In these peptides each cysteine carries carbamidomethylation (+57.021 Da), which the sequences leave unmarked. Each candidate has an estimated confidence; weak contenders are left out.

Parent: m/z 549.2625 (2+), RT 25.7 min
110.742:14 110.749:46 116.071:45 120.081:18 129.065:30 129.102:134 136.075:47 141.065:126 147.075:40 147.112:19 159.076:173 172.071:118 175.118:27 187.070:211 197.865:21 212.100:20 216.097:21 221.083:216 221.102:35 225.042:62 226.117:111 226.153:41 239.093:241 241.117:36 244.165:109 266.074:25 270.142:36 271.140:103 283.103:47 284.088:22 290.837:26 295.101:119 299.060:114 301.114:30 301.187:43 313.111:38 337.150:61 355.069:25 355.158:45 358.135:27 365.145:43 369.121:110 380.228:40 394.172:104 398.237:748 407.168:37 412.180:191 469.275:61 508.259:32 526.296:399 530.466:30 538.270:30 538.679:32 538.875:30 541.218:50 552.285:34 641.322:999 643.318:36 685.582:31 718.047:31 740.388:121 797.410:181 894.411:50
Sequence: GENGVDGAPGPK
Certainty: very high, 99%
Calculated monoisotopic mass: 1096.5149 Da; Mass error: -4.1 ppm; Explained intensity: 61%; Bonds covered: 10 of 11; Protein: Collagen alpha-1(XXIII) chain (COL23A1, Q86Y22); Stretches of unproven order: G1-E2
Fragment matches:
147.112 y1
244.165 y2
301.187 y3
398.237 y4
469.275 y5
526.296 y6
641.322 y7
740.388 y8
797.410 y9
187.070 b2
301.114 b3
358.135 b4
129.102 y1-H2O
226.153 y2-H2O
380.228 y4-H2O
283.103 b3-H2O
284.088 b3-NH3
159.076 a2
129.065 int. GA
172.071 int. NG
226.117 int. GAP
271.140 int. NGV

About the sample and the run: Sample source (organism): Homo sapiens. Digestion protease: trypsin. Fragmentation: HCD.